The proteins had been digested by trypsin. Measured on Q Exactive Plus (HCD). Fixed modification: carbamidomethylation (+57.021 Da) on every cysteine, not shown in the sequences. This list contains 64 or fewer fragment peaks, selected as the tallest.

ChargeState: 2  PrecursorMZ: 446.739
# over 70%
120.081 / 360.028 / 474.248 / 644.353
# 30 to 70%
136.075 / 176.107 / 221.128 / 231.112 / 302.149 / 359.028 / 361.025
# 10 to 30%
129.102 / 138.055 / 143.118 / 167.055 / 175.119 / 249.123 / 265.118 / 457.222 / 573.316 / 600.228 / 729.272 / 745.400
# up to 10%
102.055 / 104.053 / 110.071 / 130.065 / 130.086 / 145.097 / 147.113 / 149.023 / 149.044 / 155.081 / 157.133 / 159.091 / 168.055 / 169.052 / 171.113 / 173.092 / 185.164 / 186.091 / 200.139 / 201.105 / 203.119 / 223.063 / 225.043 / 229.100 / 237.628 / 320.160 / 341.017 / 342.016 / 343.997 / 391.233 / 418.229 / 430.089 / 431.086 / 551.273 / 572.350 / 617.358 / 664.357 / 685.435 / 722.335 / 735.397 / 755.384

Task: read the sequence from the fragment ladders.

The precursor appears at m/z 446.739 with charge 2+; its neutral mass is 891.463 Da.

The y series goes from the C-terminus, and its starting value is water plus a proton (19.018):
y1 175.119: +156.101 = R
y? 474.248: +299.129 = unidentified residues
y? 573.316: +99.068 = V
y? 644.353: +71.037 = A
y? 745.400: +101.047 = T
Gap from the last y ion to MH+: 147.07 = F

b ladder (N-terminus first), start = proton (1.007):
b2 249.123: +248.116 = a gap that may be F + T (this step gives no order)
b3 320.160: +71.037 = A

Result: FTAV[gap 299.129]R, incomplete where a mass is shown.

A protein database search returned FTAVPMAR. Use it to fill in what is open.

- PMA: calculated 299.130, observed 299.129
Whole peptide: calculated 891.464 Da, measured 891.463.

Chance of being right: 99%
Matched peaks: y1 +R (175.12), y4 +PMA (474.25), y4++ (237.63), y5 +V (573.32), y6 +A (644.35), y7 +T (745.40), b2 +FT (249.12), b3 +A (320.16), y4-NH3 (457.22), b2-H2O (231.11), b3-H2O (302.15), a2 (221.13), int. AV-CO (143.12), int. TA-CO (145.10), int. TA-H2O (155.08), int. AV (171.11), int. TA (173.09), int. PM-CO (201.11), int. PM (229.10), M immonium (104.05), F immonium (120.08)